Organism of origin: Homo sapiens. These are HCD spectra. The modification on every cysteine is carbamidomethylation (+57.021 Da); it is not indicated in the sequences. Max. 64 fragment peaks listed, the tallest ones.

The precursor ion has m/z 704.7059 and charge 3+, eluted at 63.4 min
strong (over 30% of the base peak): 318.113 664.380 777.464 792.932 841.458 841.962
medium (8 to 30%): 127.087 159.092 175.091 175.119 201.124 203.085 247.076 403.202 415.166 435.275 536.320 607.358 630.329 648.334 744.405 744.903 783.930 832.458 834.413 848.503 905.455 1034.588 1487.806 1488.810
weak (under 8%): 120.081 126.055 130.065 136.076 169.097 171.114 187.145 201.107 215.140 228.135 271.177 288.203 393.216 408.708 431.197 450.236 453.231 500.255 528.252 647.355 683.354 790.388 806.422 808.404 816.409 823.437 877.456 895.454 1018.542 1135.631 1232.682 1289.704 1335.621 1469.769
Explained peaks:
120.081 Imm-F
159.092 Imm-W
171.114 int LG
175.091 a2
175.119 y1
203.085 b2
247.076 int MD
271.177 y2-NH3
288.203 y2
318.113 b3
393.216 int PPPT
403.202 a4
431.197 b4
435.275 y3
450.236 int PPPTG
500.255 a5
528.252 b5
536.320 y4
607.358 y5
647.355 y6-NH3
664.380 y6
744.405 y14(2+)
744.903 y14(2+) isotope
777.464 y7
783.930 y15-H2O(2+)
792.932 y15(2+)
832.458 y16-H2O(2+)
841.458 y16(2+)
841.962 y16(2+) isotope
848.503 y8
1034.588 y9
1135.631 y10
1232.682 y11
1289.704 y12
1487.806 y14
1488.810 y14 isotope
First choice: AMDIPPPTGPTWALGATFIR
Estimated confidence: confident, 99%
Modifications: none | Mass error: +4.0 ppm | Share of listed intensity explained: 81% | Bond coverage: 17 of 19